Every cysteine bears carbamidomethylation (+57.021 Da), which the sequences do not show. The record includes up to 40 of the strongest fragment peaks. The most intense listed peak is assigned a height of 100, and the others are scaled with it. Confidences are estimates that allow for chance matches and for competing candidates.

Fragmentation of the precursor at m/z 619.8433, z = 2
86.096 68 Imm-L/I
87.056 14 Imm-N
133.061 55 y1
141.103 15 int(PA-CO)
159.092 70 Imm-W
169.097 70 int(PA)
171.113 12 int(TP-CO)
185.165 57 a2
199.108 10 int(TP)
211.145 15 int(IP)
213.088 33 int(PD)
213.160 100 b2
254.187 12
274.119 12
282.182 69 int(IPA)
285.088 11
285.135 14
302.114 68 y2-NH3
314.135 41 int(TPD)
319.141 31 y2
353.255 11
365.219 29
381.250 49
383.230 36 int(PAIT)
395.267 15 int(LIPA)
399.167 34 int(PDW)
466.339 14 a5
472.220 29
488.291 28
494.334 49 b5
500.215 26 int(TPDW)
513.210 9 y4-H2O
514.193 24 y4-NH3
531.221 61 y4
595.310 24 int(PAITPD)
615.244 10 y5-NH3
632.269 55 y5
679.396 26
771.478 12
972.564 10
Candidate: VLIPAITPDWN [0.99]
Chemical formula: C59H91N13O16
Cleavages seen: 6 of 10
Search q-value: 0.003
Specificity: one end was not made by the enzyme

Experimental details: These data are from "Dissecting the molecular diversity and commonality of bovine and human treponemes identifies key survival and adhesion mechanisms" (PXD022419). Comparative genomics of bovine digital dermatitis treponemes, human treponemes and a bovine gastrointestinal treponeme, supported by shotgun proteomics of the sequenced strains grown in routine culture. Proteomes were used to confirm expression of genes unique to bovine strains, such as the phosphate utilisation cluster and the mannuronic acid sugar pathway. Sample details: organism: Treponema phagedenis; material: cell pellet. The digest was prepared with trypsin. The mass spectrometer used for acquisition was Q Exactive.